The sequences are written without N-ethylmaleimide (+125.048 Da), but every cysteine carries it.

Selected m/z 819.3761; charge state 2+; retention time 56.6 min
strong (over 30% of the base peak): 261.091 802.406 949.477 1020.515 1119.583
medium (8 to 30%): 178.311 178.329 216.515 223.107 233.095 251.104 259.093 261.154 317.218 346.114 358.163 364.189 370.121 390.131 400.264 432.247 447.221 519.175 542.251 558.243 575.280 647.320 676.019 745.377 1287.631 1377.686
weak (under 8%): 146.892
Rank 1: MEEEVAFGGLGAGEGGK, 99%
Formula: C69H108N18O26S
Calculated mass: 1636.7403 Da
Share of listed intensity explained: 70%
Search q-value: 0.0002
Source protein: Neuroguidin-like protein (FGENESH: predicted gene_1.176, A0A0K3C795)
Observed mass: 1636.738 Da
Annotated peaks: 233.095 = a2, 259.093 = int EE, 261.091 = b2, 261.154 = y3, 358.163 = int EEV, 364.189 = y9-H2O^2, 390.131 = b3, 447.221 = y5, 519.175 = b4, 575.280 = y7, 745.377 = y9, 802.406 = y10, 949.477 = y11, 1020.515 = y12, 1119.583 = y13

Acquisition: The study's record names Yarrowia lipolytica and Rhodotorula toruloides. Experimental condition: strain: IFO0880; material: cells; method: label-free data-dependent acquisition, Orbitrap Fusion Lumos. Enzyme used for proteolysis: trypsin. Frag. method: HCD.